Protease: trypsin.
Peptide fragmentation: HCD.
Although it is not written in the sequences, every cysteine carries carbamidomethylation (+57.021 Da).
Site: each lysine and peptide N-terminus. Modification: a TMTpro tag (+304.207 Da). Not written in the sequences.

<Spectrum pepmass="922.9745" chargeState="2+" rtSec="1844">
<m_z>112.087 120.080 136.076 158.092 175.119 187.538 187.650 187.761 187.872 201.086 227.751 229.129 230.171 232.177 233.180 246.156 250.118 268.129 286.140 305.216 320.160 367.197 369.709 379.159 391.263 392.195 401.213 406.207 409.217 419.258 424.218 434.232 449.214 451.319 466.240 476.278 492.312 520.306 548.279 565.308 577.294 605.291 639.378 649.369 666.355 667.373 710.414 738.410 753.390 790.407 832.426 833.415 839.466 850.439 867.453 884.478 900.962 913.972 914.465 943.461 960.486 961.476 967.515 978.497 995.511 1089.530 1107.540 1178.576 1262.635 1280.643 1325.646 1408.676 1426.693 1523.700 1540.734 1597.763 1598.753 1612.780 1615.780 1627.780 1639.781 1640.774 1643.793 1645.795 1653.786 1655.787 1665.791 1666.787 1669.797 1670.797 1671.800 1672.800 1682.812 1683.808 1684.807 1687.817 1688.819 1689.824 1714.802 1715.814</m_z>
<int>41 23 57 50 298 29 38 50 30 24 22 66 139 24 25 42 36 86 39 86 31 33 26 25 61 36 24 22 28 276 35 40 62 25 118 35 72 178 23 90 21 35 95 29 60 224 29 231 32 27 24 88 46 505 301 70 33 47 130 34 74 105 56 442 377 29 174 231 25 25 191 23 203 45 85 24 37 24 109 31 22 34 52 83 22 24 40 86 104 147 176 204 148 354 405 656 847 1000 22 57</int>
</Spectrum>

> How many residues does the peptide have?
It contains 14 residues.

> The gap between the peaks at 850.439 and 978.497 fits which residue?
Gap: 128.058 | Match: glutamine (Q) | Residue mass: 128.059

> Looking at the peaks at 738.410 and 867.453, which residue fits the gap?
The gap amounts to 129.043; the matching residue is glutamate (E) at residue mass 129.043.

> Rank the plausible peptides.
NTFAEQPSTVGYAR - confident, 99%

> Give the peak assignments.
112.087 (immonium R-NH3), 120.080 (immonium F), 136.076 (immonium Y), 158.092 (y1-NH3), 175.119 (y1), 201.086 (internal-AE), 229.129 (y2-NH3), 246.156 (y2), 268.129 (internal-PST-H2O), 286.140 (internal-PST), 305.216 (intact tag), 320.160 (internal-TFA), 391.263 (a1), 392.195 (y3-NH3), 409.217 (y3), 419.258 (b1), 449.214 (y4-NH3), 466.240 (y4), 492.312 (a2), 520.306 (b2), 548.279 (y5-NH3), 565.308 (y5), 605.291 (internal-PSTVGY), 639.378 (a3), 666.355 (y6), 667.373 (b3), 710.414 (a4), 738.410 (b4), 753.390 (y7), 832.426 (y8-H2O), 833.415 (y8-NH3), 850.439 (y8), 867.453 (b5), 913.972 (precursor-H2O 2+), 914.465 (precursor-NH3 2+), 960.486 (y9-H2O), 961.476 (y9-NH3), 967.515 (a6), 978.497 (y9), 995.511 (b6), 1089.530 (y10-H2O), 1107.540 (y10), 1178.576 (y11), 1262.635 (b9-H2O), 1280.643 (b9), 1325.646 (y12), 1408.676 (y13-H2O), 1426.693 (y13)

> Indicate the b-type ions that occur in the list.
b1, b2, b3, b4, b5, b6 and b9.

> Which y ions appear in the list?
y1, y2, y3, y4, y5, y6, y7, y8, y9, y10, y11, y12 and y13.

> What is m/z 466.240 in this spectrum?
Peak m/z 466.240 -> y4: the last 4 residues (GYAR), charge 1+.